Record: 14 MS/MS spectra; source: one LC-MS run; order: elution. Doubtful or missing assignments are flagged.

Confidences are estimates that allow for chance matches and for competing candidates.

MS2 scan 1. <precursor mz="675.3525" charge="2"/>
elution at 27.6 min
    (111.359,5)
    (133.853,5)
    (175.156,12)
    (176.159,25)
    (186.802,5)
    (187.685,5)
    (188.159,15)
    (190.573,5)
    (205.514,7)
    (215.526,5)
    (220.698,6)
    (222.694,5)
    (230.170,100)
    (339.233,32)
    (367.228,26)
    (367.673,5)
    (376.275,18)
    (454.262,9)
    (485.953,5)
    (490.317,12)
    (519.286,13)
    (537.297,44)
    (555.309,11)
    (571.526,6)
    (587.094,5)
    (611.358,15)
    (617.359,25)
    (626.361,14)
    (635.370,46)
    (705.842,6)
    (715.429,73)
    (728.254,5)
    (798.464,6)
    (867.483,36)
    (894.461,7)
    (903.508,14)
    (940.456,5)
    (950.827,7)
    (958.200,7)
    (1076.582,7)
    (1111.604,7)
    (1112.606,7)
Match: [+229.1629]-HST[+79.9663]PQNK[+229.1629]
Match confidence: 99%
Bond coverage: 5 of 6
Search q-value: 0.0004
Peak identities:
y1+ +K[+229.1629] 376.275
y2+ +N 490.317
y4+ +PQ 715.429
b1+ +[+229.1629]-H 367.228
b2+ +S 454.262
y5-H3PO4+ 798.464
b3-H3PO4+ 537.297
a1+ 339.233
prec-H3PO4++ 626.361
tag ion 230.170

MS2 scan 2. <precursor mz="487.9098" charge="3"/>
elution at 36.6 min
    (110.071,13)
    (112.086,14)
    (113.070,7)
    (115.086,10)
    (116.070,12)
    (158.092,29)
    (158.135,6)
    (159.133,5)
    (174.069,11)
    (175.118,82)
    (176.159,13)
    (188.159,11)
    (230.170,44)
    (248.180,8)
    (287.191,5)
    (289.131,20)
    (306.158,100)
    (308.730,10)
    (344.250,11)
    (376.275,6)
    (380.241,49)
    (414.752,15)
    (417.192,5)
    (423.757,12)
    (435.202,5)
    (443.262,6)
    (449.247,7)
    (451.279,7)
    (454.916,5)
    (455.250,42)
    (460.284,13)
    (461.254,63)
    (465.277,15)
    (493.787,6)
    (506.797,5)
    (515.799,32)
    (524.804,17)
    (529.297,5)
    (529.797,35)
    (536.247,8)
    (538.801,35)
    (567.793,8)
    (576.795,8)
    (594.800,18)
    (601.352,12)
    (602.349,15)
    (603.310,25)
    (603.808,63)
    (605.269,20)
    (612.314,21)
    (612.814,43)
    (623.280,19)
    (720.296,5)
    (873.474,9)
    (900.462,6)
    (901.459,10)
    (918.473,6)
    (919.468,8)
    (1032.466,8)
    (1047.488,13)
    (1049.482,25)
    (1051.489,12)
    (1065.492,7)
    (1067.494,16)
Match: [+229.1629]-GK[+229.1629]DS[+79.9663]TEMR
Match confidence: 90%
Could also be: [+229.1629]-GK[+229.1629]DST[+79.9663]EMR (5%)
Positional isomers that this scan does not fully resolve.
Bond coverage: 6 of 7
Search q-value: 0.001
Peak identities (first sequence):
y1+ +R 175.118
y2+ +M 306.158
y3+ +E 435.202
y4+ +T 536.247
b1+ +[+229.1629]-G 287.191
b3++ +K[+229.1629]D 380.241
y1-NH3+ 158.092
y2-NH3+ 289.131
y3-H2O+ 417.192
y5-H3PO4+ 605.269
y6-H3PO4+ 720.296
b4-H3PO4++ 414.752
b5-H3PO4++ 465.277
b6-H3PO4++ 529.797
prec-H3PO4+++ 455.250
R-NH3 immonium 112.086
tag ion 230.170

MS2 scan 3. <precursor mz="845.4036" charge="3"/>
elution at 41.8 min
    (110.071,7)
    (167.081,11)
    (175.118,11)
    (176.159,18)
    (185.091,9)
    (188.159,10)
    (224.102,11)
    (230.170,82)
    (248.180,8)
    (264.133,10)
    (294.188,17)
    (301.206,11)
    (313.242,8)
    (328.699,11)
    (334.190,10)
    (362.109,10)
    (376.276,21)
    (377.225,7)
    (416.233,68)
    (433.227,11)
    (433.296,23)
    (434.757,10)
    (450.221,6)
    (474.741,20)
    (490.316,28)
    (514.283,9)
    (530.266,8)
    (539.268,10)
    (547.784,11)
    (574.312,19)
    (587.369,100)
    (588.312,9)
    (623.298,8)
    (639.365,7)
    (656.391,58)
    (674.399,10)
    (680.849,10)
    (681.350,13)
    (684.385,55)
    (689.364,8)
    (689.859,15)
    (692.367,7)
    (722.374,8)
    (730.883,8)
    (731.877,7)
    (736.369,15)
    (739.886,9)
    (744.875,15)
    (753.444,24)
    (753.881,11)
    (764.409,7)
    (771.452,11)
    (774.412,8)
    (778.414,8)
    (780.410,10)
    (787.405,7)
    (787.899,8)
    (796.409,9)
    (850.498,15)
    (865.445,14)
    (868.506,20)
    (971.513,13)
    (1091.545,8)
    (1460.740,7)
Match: [+229.1629]-ADHRSS[+79.9663]PNVANQPPS[+79.9663]PGGK[+229.1629]
Match confidence: 80%
Could also be: [+229.1629]-ADHRS[+79.9663]SPNVANQPPS[+79.9663]PGGK[+229.1629] (20%)
Positional isomers that this scan does not fully resolve.
Peak identities (first sequence):
y1+ +K[+229.1629] 376.276
y2+ +G 433.296
y3+ +G 490.316
y4+ +P 587.369
y4++ 294.188
y7++ +PPS[+79.9663] 474.741
y11++ 680.849
b1+ +[+229.1629]-A 301.206
b2+ +D 416.233
y5-H3PO4+ 656.391
y5-H3PO4++ 328.699
y6-H3PO4+ 753.444
y6-H3PO4++ 377.225
y7-H3PO4+ 850.498
b4-NH3+ 692.367
b5-H2O+ 778.414
b6-H3PO4+ 865.445
b6-H3PO4++ 433.227
b9-H3PO4++ 588.312
b12-H3PO4++ 744.875
int(PPS[+79.9663]) 362.109
H immonium 110.071
tag ion 230.170
y11++ isotope 681.350

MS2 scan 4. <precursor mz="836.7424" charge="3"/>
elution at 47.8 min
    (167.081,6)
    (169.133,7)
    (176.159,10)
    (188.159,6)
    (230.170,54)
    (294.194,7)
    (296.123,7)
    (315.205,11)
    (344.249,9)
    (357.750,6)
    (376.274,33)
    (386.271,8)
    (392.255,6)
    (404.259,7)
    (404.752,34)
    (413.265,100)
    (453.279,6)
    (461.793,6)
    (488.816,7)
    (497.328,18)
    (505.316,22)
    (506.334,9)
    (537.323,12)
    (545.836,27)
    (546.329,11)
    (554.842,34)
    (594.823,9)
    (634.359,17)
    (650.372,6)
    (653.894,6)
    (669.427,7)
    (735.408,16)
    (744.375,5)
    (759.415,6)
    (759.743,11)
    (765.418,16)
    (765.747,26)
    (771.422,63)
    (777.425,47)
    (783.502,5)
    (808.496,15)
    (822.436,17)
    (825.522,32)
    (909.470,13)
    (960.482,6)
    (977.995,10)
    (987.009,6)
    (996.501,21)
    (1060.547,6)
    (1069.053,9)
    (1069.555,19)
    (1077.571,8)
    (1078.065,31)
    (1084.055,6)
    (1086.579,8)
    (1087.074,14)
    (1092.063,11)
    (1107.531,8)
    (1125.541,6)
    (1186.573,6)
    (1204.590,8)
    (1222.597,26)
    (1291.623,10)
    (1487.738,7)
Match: [+229.1629]-RSRLT[+79.9663]PVS[+79.9663]PESSSTEEK[+229.1629]
Match confidence: 98%
Bond coverage: 11 of 16
Peak identities:
y1+ +K[+229.1629] 376.274
y2+ +E 505.316
y3+ +E 634.359
y4+ +T 735.408
y5+ +S 822.436
y6+ +S 909.470
y7+ +S 996.501
y8+ +E 1125.541
y9+ +P 1222.597
b1+ +[+229.1629]-R 386.271
b3++ +SR 315.205
y8-H2O+ 1107.531
y9-H2O+ 1204.590
y10-H3PO4+ 1291.623
y12-H3PO4+ 1487.738
y12-H3PO4++ 744.375
b5-H3PO4+ 825.522
b5-H3PO4++ 413.265
b6-H3PO4++ 461.793
b8-H3PO4++ 594.823
tag ion 230.170

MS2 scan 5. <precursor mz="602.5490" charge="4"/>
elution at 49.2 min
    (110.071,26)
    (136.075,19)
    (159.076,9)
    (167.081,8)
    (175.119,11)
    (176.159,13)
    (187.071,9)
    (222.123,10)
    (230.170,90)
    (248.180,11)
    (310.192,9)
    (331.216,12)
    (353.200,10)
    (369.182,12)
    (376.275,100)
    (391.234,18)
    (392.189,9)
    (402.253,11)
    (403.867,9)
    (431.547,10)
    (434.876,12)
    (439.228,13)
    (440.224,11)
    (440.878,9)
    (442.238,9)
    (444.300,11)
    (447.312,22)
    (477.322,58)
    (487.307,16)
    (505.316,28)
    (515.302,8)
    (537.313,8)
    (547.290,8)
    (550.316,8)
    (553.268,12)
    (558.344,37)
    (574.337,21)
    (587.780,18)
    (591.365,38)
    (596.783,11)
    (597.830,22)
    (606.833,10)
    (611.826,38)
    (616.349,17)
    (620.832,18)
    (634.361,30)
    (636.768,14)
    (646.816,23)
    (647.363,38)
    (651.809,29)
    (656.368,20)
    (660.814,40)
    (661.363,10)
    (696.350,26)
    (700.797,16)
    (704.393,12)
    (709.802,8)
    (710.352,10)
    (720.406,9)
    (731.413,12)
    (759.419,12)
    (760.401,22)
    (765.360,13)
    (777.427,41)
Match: [+229.1629]-TRS[+79.9663]RS[+79.9663]PESQVIGENTK[+229.1629]
Match confidence: 90%
Could also be: [+229.1629]-T[+79.9663]RSRS[+79.9663]PESQVIGENTK[+229.1629] (5%)
Positional isomers that this scan does not fully resolve.
Bond coverage: 7 of 15
Peak identities (first sequence):
y1+ +K[+229.1629] 376.275
y2+ +T 477.322
y3+ +N 591.365
y4+ +E 720.406
y5+ +G 777.427
b1+ +[+229.1629]-T 331.216
b9++ 709.802
y3-NH3+ 574.337
y5-H2O+ 759.419
y5-NH3+ 760.401
y8-H2O++ 550.316
b5-H3PO4++ 440.224
b7-H3PO4++ 553.268
b8-H3PO4++ 596.783
b8-H2O++ 636.768
b9-H3PO4++ 660.814
b9-H2O++ 700.797
b10-H3PO4++ 710.352
tag ion 230.170

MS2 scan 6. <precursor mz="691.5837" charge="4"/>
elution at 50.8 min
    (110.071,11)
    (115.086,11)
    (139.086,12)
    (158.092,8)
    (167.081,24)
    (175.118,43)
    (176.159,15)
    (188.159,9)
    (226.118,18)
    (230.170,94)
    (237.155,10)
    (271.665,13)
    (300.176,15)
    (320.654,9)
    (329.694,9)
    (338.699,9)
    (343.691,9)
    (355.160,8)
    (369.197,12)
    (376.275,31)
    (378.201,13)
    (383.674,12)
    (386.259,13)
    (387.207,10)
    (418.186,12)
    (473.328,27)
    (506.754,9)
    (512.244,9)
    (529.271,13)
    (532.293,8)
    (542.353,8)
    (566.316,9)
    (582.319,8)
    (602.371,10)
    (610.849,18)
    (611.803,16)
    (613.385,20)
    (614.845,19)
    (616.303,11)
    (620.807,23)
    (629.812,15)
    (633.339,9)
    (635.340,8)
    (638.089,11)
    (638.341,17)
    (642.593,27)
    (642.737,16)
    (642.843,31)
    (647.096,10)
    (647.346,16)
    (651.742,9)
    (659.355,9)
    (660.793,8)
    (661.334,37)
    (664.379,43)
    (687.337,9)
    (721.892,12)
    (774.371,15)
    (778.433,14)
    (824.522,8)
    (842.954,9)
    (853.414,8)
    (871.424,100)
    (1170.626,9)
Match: [+229.1629]-SRS[+79.9663]GS[+79.9663]SQELDVK[+229.1629]PSASPQER
Match confidence: 50%
Could also be: [+229.1629]-SRS[+79.9663]GSS[+79.9663]QELDVK[+229.1629]PSASPQER (30%); [+229.1629]-S[+79.9663]RSGS[+79.9663]SQELDVK[+229.1629]PSASPQER (10%); [+229.1629]-S[+79.9663]RSGSS[+79.9663]QELDVK[+229.1629]PSASPQER (5%)
Positional isomers that this scan does not fully resolve.
Peak identities (first sequence):
y1+ +R 175.118
y4+ +PQE 529.271
y5+ +S 616.303
y6+ +A 687.337
y7+ +S 774.371
y8+ +P 871.424
y9++ +K[+229.1629] 614.845
y10++ +V 664.379
y11++ +D 721.892
y12++ +L 778.433
y13++ +E 842.954
b2++ +[+229.1629]-SR 237.155
b3++ +S[+79.9663] 320.654
y1-NH3+ 158.092
y4-NH3+ 512.244
y8-H2O+ 853.414
b3-H3PO4++ 271.665
b4-H3PO4++ 300.176
b5-H3PO4++ 383.674
int(PQE) 355.160
int(K[+229.1629]PSA) 613.385
tag ion 230.170

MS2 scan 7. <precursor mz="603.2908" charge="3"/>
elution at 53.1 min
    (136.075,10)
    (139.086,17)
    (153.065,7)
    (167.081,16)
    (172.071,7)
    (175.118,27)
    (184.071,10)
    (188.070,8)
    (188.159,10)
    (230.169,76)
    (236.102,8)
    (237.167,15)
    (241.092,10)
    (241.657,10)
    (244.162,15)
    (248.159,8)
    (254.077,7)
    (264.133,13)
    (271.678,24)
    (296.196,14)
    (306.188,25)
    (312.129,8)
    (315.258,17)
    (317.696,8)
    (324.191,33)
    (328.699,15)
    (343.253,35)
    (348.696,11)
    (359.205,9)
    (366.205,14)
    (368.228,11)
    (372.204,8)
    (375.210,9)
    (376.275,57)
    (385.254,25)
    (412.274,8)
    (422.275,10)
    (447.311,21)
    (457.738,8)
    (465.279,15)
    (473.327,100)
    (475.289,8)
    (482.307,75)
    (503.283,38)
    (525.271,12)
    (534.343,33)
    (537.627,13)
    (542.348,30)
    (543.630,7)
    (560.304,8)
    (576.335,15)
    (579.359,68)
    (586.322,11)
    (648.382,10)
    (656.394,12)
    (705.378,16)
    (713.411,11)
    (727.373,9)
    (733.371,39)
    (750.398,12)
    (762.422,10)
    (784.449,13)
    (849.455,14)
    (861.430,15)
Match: [+229.1629]-IC[+57.0215]TEQSNS[+79.9663]PPPIR
Match confidence: 99%
Bond coverage: 8 of 12
Peak identities:
y1+ +R 175.118
y3+ +PI 385.254
y4+ +P 482.307
y4++ 241.657
y5+ +P 579.359
b1+ +[+229.1629]-I 343.253
b2+ +C[+57.0215] 503.283
b4+ +TE 733.371
b5+ +Q 861.430
y3-NH3+ 368.228
y4-NH3+ 465.279
y6-H3PO4+ 648.382
y7-H3PO4+ 762.422
y8-H3PO4+ 849.455
b3-H2O+ 586.322
a1+ 315.258
a2+ 475.289
a3+ 576.335
a4+ 705.378
tag ion 230.169

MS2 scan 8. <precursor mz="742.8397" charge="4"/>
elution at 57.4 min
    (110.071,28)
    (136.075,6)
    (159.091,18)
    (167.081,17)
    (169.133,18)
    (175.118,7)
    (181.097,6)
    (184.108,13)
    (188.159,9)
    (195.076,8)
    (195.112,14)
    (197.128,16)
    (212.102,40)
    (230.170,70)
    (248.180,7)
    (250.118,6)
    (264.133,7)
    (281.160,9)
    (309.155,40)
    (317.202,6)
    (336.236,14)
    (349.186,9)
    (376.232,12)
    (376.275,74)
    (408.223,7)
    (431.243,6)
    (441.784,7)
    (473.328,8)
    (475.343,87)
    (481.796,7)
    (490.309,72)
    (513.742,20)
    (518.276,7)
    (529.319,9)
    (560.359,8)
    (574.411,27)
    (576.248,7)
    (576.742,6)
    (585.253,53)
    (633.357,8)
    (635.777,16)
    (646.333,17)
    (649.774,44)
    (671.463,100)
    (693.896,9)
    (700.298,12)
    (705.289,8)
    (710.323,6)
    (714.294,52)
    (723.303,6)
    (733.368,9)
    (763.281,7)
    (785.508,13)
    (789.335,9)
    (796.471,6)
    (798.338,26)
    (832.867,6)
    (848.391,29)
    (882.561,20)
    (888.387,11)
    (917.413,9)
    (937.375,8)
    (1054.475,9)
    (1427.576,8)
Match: [+229.1629]-SNSQSDS[+79.9663]HDEEVS[+79.9663]PTPPNPVVK[+229.1629]
Match confidence: 70%
Could also be: [+229.1629]-SNSQSDS[+79.9663]HDEEVSPT[+79.9663]PPNPVVK[+229.1629] (30%)
Positional isomers that this scan does not fully resolve.
Peak identities (first sequence):
y1+ +K[+229.1629] 376.275
y2+ +V 475.343
y3+ +V 574.411
y4+ +P 671.463
y4++ 336.236
y5+ +N 785.508
y6+ +P 882.561
y6++ 441.784
y7++ +P 490.309
b1+ +[+229.1629]-S 317.202
b2+ +N 431.243
b3+ +S 518.276
b4+ +Q 646.333
b5+ +S 733.368
b6+ +D 848.391
b11++ 763.281
y7-NH3++ 481.796
b7-H3PO4+ 917.413
b8-H3PO4+ 1054.475
b9-H3PO4++ 585.253
b10-H3PO4++ 649.774
b11-H3PO4+ 1427.576
b11-H3PO4++ 714.294
int(PV-CO) 169.133
int(PN-CO) 184.108
int(PP) 195.112
int(PV) 197.128
int(PN) 212.102
int(PPN) 309.155
int(PNPV) 408.223
H immonium 110.071
tag ion 230.170

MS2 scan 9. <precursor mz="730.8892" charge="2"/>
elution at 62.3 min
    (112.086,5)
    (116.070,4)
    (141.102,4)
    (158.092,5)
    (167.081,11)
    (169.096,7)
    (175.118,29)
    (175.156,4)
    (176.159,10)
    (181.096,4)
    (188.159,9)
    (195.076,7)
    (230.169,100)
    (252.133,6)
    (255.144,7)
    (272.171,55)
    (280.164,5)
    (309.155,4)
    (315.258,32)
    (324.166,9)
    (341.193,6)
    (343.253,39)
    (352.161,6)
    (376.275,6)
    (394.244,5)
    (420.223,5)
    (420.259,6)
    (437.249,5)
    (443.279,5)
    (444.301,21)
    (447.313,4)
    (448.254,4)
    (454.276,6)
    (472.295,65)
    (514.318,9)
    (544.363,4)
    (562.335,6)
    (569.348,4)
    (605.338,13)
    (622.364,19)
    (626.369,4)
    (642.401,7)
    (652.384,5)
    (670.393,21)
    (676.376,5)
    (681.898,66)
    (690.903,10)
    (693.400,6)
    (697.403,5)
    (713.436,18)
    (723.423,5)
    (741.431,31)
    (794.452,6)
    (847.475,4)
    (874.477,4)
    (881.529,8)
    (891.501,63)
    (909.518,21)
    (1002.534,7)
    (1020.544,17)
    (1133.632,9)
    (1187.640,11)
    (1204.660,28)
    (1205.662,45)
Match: [+229.1629]-LEPTAPALS[+79.9663]PR
Match confidence: 99%
Bond coverage: 8 of 10
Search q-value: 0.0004
Peak identities:
y1+ +R 175.118
y2+ +P 272.171
b1+ +[+229.1629]-L 343.253
b2+ +E 472.295
b3+ +P 569.348
b4+ +T 670.393
b5+ +A 741.431
b7+ +PA 909.518
y1-NH3+ 158.092
y2-NH3+ 255.144
y3-H3PO4+ 341.193
y4-H3PO4+ 454.276
y6-H3PO4+ 622.364
y6-NH3++ 352.161
y7-H3PO4+ 693.400
y8-H3PO4+ 794.452
y10-H3PO4+ 1020.544
b4-H2O+ 652.384
b5-H2O+ 723.423
a1+ 315.258
a2+ 444.301
a4+ 642.401
a5+ 713.436
a7+ 881.529
prec-H3PO4++ 681.898
int(AP-CO) 141.102
int(AP) 169.096
R-NH3 immonium 112.086
tag ion 230.169

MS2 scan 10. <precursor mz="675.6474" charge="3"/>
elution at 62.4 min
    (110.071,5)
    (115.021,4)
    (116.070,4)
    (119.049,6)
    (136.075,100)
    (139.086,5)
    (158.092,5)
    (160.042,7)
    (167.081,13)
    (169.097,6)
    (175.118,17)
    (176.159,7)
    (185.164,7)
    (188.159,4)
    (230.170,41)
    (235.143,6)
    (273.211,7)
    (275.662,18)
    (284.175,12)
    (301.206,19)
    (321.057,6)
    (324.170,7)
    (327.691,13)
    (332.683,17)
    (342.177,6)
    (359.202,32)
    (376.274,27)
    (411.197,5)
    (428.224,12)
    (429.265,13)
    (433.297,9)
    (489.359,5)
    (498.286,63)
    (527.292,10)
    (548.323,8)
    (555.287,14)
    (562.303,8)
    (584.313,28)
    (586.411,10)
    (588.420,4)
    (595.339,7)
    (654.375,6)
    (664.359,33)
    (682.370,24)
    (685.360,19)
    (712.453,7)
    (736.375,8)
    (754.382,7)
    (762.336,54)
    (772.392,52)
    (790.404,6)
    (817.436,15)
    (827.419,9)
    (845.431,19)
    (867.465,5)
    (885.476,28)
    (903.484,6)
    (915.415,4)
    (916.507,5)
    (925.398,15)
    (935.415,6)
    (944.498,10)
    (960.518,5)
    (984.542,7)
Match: [+229.1629]-AQS[+79.9663]PSYVISTGVS[+79.9663]PSR
Match confidence: 99%
Bond coverage: 4 of 15
Peak identities:
y1+ +R 175.118
y3+ +PS 359.202
b1+ +[+229.1629]-A 301.206
b2+ +Q 429.265
y1-NH3+ 158.092
y3-NH3+ 342.177
y4-H3PO4+ 428.224
y5-H3PO4+ 527.292
y6-H3PO4+ 584.313
y7-H3PO4+ 685.360
y8-H3PO4+ 772.392
y9-H3PO4+ 885.476
y10-H3PO4+ 984.542
b3-H3PO4+ 498.286
b4-H3PO4+ 595.339
b5-H3PO4+ 682.370
b5-H2O+ 762.336
b6-H3PO4+ 845.431
b6-H2O+ 925.398
b7-H3PO4+ 944.498
a1+ 273.211
Y immonium 136.075
tag ion 230.170

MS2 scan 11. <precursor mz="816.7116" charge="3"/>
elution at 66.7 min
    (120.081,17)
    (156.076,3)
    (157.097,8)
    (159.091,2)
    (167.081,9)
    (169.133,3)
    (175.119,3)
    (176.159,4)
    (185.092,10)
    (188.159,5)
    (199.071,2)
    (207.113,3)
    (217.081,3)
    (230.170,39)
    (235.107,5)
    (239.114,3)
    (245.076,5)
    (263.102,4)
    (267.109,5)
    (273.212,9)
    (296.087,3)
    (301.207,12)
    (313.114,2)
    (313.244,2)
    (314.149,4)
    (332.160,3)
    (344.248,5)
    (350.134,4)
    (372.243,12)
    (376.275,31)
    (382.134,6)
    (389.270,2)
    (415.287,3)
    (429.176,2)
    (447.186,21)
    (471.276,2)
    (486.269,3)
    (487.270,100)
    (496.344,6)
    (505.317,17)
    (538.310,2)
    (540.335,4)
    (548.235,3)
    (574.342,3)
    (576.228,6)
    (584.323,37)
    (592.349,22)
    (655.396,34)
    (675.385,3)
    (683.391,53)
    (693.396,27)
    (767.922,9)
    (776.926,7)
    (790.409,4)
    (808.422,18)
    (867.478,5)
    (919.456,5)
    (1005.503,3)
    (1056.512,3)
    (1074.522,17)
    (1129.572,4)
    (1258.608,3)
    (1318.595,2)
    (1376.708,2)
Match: [+229.1629]-AADPVPSFDESS[+79.9663]QDTSEK[+229.1629]
Match confidence: 50%
Could also be: [+229.1629]-AADPVPSFDES[+79.9663]SQDTSEK[+229.1629] (50%)
Positional isomers that this scan does not fully resolve.
Peak identities (first sequence):
y1+ +K[+229.1629] 376.275
y2+ +E 505.317
y3+ +S 592.349
y4+ +T 693.396
y5+ +D 808.422
b1+ +[+229.1629]-A 301.207
b2+ +A 372.243
b3+ +D 487.270
b4+ +P 584.323
b5+ +V 683.391
b7+ +PS 867.478
b9+ +FD 1129.572
b10+ +E 1258.608
y3-H2O+ 574.342
y4-H2O+ 675.385
y5-H2O+ 790.409
y6-NH3+ 919.456
y7-H3PO4+ 1005.503
a1+ 273.212
a2+ 344.248
a5+ 655.396
int(PS-CO) 157.097
int(PS-H2O) 167.081
int(PS) 185.092
int(ES-H2O) 199.071
int(SF-CO) 207.113
int(ES) 217.081
int(SF) 235.107
int(DE) 245.076
int(FD) 263.102
int(PSF-H2O) 314.149
int(PSF) 332.160
int(SFD) 350.134
int(PSFD) 447.186
int(PSFDE) 576.228
F immonium 120.081
tag ion 230.170

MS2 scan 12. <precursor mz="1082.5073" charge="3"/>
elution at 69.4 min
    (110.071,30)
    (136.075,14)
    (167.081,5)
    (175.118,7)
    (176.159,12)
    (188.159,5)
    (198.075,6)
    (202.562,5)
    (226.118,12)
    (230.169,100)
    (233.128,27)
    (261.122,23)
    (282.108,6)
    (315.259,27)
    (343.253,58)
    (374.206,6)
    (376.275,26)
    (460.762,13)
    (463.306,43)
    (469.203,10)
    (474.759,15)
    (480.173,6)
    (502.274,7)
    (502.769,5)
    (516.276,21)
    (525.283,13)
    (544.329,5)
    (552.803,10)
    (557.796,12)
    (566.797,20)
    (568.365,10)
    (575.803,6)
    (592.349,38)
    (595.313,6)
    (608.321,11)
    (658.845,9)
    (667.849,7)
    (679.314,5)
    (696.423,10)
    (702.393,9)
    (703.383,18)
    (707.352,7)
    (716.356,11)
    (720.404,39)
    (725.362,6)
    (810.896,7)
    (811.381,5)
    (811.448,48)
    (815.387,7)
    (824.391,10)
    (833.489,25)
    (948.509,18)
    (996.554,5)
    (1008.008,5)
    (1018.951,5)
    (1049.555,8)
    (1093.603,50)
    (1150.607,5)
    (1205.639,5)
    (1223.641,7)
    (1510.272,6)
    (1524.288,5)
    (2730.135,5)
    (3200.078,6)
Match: [+229.1629]-LPQQDHTTTT[+79.9663]DSEMEEPYLQESK[+229.1629]
Match confidence: 50%
Could also be: [+229.1629]-LPQQDHTTT[+79.9663]TDSEMEEPYLQESK[+229.1629] (40%); [+229.1629]-LPQQDHTT[+79.9663]TTDSEMEEPYLQESK[+229.1629] (5%)
Positional isomers that this scan does not fully resolve.
Peak identities (first sequence):
y1+ +K[+229.1629] 376.275
y2+ +S 463.306
y3+ +E 592.349
y4+ +Q 720.404
y5+ +L 833.489
y6+ +Y 996.554
y7+ +P 1093.603
b1+ +[+229.1629]-L 343.253
b3+ +PQ 568.365
b4+ +Q 696.423
b5+ +D 811.448
b6+ +H 948.509
b6++ 474.759
b7+ +T 1049.555
b7++ 525.283
b8+ +T 1150.607
b8++ 575.803
y4-H2O+ 702.393
y4-NH3+ 703.383
b7-H2O++ 516.276
b8-H2O++ 566.797
b10-H3PO4++ 667.849
b11-H3PO4++ 725.362
a1+ 315.259
int(PQ) 226.118
int(PY-CO) 233.128
int(PY) 261.122
int(PYL) 374.206
int(PQQD) 469.203
H immonium 110.071
Y immonium 136.075
tag ion 230.169

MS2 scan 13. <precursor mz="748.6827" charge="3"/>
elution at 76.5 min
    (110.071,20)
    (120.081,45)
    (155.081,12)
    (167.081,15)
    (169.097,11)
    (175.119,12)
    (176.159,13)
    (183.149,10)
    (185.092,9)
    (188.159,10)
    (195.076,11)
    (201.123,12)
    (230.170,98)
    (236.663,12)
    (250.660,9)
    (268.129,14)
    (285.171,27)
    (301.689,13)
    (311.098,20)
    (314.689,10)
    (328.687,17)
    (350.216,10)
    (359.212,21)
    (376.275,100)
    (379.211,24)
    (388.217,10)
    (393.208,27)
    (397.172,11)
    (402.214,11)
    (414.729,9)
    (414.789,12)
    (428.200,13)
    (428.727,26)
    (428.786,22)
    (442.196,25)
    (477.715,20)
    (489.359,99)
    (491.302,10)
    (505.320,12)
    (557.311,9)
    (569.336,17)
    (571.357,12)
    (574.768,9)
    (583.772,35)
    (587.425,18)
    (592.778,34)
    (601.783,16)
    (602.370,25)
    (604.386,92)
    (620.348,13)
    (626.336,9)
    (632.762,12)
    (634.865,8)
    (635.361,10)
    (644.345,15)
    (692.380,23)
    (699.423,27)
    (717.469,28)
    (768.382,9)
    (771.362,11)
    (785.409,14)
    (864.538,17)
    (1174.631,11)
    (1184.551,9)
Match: [+229.1629]-RNS[+79.9663]SEASS[+79.9663]GDFLDLK[+229.1629]
Match confidence: 50%
Could also be: [+229.1629]-RNS[+79.9663]SEAS[+79.9663]SGDFLDLK[+229.1629] (45%)
Positional isomers that this scan does not fully resolve.
Peak identities (first sequence):
y1+ +K[+229.1629] 376.275
y2+ +L 489.359
y3+ +D 604.386
y4+ +L 717.469
y5+ +F 864.538
b2++ +[+229.1629]-RN 250.660
b5++ +S[+79.9663]SE 442.196
b6++ +A 477.715
b3-H3PO4+ 569.336
b3-H3PO4++ 285.171
b4-H3PO4++ 328.687
b5-H3PO4+ 785.409
b5-H3PO4++ 393.208
b6-H3PO4++ 428.727
F immonium 120.081
tag ion 230.170

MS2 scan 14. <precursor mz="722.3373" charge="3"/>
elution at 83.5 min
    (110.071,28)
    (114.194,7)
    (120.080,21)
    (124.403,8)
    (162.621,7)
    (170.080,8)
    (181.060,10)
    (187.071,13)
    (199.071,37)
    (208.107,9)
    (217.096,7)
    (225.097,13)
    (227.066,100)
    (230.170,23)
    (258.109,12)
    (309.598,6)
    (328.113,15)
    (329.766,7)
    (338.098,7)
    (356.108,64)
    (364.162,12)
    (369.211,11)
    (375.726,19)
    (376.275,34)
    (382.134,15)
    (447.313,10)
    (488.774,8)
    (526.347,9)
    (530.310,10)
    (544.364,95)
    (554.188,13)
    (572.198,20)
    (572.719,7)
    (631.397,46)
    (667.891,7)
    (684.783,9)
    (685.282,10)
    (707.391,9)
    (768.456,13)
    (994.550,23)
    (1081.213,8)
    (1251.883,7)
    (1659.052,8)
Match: [+42.0106]-S[+79.9663]DEFSLADALPEHSPAK[+229.1629]
Match confidence: 98%
Bond coverage: 6 of 16
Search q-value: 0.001
Peak identities:
y1+ +K[+229.1629] 376.275
y2+ +A 447.313
y3+ +P 544.364
y4+ +S 631.397
y5+ +H 768.456
y7+ +PE 994.550
y5-H2O++ 375.726
y7-H2O++ 488.774
b2-H3PO4+ 227.066
b3-H3PO4+ 356.108
int(AD) 187.071
int(HS) 225.097
int(ADA) 258.109
int(PEH) 364.162
H immonium 110.071
F immonium 120.080
tag ion 230.170

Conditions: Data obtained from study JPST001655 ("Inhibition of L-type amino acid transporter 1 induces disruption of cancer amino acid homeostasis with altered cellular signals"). Species: Homo sapiens. Experimental condition: material: biliary tract cancer cells; strain: KKU-055; time: 30 min; extract: Fe(III)-IMAC phosphopeptide enrichment. Protease for the digest: trypsin. The instrument in this experiment was Q Exactive.